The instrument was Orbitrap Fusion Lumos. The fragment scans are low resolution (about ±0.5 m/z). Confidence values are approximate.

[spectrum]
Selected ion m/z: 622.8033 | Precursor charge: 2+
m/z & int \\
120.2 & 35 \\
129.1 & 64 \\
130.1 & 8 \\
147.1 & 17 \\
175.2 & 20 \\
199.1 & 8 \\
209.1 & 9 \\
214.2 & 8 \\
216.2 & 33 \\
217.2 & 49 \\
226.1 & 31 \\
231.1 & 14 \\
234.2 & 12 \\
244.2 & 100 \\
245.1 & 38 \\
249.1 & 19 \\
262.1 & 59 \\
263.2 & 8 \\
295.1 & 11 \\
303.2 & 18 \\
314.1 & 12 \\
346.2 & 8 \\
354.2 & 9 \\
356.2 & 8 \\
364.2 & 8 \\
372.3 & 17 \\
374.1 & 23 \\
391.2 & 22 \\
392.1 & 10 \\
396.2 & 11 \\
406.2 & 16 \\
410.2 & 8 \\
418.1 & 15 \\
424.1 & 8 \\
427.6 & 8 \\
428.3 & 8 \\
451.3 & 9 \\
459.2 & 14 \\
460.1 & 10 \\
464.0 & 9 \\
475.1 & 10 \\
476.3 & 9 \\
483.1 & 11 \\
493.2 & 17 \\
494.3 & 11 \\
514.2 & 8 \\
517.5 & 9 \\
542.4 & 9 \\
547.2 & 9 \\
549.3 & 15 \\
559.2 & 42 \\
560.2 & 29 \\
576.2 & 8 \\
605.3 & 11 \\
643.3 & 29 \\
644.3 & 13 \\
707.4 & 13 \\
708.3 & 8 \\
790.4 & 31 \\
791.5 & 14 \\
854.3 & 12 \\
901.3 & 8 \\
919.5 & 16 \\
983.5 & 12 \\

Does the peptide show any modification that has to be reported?
Yes, the peptide bears oxidation on M5.

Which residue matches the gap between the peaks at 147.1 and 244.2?
The gap comes to 97.1. The residue that fits is proline (P), residue mass 97.1.

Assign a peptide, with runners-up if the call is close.
FNEFM(+15.99)TSKPK
Match confidence: secure, 99%

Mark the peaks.
y(1) +K at 147.1, y(2) +P at 244.2, y(3) +K at 372.3, y(4) +S at 459.2, y(6) +M(+15.99)T at 707.4, y(7) +F at 854.3, y(9)^2 +NE at 549.3, b(2) +FN at 262.1, b(3) +E at 391.2, y(1)-H2O at 129.1, y(2)-H2O at 226.1, y(5)-H2O at 542.4, b(3)-NH3 at 374.1, a(2) at 234.2, y(6)^2 or y(3)-H2O at 354.2, y(8) or b(8)-H2O at 983.5, y(6) M+1 at 708.3